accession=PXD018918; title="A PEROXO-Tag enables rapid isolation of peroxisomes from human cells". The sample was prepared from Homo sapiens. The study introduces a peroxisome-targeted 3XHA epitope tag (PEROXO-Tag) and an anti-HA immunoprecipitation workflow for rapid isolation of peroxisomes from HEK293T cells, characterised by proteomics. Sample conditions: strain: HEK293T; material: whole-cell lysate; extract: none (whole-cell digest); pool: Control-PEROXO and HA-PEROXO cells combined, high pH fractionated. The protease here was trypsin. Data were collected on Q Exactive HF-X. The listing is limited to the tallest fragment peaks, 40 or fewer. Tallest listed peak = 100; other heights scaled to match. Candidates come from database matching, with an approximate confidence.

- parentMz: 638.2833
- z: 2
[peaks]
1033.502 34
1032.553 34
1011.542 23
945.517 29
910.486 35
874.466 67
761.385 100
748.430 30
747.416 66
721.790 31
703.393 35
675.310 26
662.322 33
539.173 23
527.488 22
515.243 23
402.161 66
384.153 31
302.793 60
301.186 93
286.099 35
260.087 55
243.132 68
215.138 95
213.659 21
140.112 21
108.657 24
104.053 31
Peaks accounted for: 747.416 = y7 | 910.486 = y8 | 1011.542 = y9
Call: DC[Methylthio]TYGTEIISK (90%)
Precursor error: -0.2 ppm; Bond coverage: 3 of 10; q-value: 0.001; Protein: Tuftelin-interacting protein 11 (TFIP11, Q9UBB9); Organism: Homo sapiens; Observed mass: 1274.552 Da